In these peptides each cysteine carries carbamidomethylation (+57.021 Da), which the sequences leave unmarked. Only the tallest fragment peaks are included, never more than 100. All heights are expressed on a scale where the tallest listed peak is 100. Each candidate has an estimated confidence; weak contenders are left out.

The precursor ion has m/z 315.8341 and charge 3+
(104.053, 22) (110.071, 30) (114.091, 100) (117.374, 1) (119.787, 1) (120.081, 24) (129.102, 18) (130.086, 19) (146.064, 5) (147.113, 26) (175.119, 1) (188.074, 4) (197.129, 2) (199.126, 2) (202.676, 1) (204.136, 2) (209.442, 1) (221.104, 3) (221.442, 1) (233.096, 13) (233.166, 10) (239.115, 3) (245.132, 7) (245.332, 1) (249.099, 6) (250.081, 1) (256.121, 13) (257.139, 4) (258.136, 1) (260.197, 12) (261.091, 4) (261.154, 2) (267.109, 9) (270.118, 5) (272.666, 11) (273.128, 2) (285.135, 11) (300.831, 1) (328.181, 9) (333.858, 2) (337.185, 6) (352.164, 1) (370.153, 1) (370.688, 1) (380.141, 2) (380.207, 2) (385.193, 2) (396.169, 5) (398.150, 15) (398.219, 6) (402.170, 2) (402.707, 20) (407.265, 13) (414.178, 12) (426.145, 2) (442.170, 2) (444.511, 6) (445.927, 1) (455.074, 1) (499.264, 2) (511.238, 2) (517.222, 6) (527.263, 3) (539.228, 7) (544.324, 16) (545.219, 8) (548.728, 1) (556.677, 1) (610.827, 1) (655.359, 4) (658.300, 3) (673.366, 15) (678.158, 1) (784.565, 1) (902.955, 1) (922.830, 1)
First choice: [+42.0106]-VMEHFIK, probability 99%
Mods: acetylation on the N-terminus
Matched intensity: 83%
Bond coverage: 6 of 6
Protein match: Endoplasmic reticulum chaperone BiP (HSPA5, P11021)
Observed mass: 944.480 Da
Order taken from the database: none
Fragment annotation: 104.053 imm(M), 110.071 imm(H), 114.091 a1, 120.081 imm(F), 129.102 y1-H2O, 130.086 y1-NH3, 147.113 y1, 204.136 y3++, 233.096 int. ME-CO, 239.115 int. EH-CO, 245.132 a2, 249.099 int. EH-H2O, 257.139 int. HF-CO, 260.197 y2, 261.091 int. ME, 267.109 int. EH, 270.118 b4++, 272.666 y4++, 273.128 b2, 285.135 int. HF, 328.181 y5-H2O++, 337.185 y5++, 380.141 int. MEH-H2O, 396.169 int. EHF-H2O, 398.150 int. MEH, 398.219 int. HFI, 402.170 b3, 402.707 y6++, 407.265 y3, 414.178 int. EHF, 527.263 int. EHFI, 539.228 b4, 544.324 y4, 545.219 int. MEHF, 655.359 y5-H2O, 673.366 y5

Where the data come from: Source organism: Homo sapiens. Enzyme used for proteolysis: trypsin. Ions fragmented via HCD.